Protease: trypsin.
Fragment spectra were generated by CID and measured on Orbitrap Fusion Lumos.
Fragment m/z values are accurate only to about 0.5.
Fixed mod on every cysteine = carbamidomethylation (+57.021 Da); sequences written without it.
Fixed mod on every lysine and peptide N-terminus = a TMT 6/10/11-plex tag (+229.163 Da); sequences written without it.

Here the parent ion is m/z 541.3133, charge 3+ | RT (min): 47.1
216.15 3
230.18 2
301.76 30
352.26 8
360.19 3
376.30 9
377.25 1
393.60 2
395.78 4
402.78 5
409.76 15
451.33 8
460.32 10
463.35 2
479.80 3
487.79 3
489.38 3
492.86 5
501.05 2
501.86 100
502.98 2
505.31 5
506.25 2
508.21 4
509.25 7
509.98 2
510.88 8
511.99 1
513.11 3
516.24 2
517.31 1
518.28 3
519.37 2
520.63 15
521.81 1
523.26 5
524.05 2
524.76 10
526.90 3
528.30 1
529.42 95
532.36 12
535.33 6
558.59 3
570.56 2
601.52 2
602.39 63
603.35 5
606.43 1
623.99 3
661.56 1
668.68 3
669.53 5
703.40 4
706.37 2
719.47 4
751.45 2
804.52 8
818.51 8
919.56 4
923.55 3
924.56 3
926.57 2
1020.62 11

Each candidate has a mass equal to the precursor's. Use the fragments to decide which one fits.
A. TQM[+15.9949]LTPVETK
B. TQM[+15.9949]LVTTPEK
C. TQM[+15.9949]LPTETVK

TQM[+15.9949]LVTTPEK, option B. Matched b and y ions stand at 4 for A, 14 for B and 4 for C.

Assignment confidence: 0.99
Fragment assignments: 301.76: y3(2+), 352.26: y4(2+), 376.30: y1, 377.25: y1+i, 402.78: y5(2+), 409.76: b5(2+), 451.33: b6-H2O(2+), 460.32: b6(2+), 501.86: b7-H2O(2+), 505.31: y2, 506.25: y2+i, 510.88: b7(2+), 602.39: y3, 603.35: y3+i, 623.99: b9(2+), 703.40: y4, 719.47: b4, 804.52: y5, 818.51: b5, 919.56: b6, 1020.62: b7